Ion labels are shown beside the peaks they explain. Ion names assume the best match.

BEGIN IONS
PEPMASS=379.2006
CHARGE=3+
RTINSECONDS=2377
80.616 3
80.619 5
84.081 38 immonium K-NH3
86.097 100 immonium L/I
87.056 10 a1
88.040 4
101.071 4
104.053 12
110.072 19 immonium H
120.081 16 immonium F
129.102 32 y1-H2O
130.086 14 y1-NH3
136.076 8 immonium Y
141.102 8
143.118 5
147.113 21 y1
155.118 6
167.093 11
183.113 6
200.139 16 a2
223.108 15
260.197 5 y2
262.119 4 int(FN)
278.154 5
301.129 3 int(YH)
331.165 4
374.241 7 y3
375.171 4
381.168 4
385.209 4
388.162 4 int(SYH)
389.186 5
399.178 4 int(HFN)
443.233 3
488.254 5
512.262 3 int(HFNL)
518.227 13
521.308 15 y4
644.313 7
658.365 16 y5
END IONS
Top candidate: NISYHFNLK (fairly high)
PTMs: none; Molecular formula: C53H78N14O14; Precursor mass error: -2.0 ppm; Intensity explained: 71%; Bond coverage: 5 of 8; Observed mass: 1134.580 Da

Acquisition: Sample from Schistosoma mansoni. Sample details: material: esophageal fragment; time: adult, 45 days after mouse infection. Protein digestion was performed with trypsin.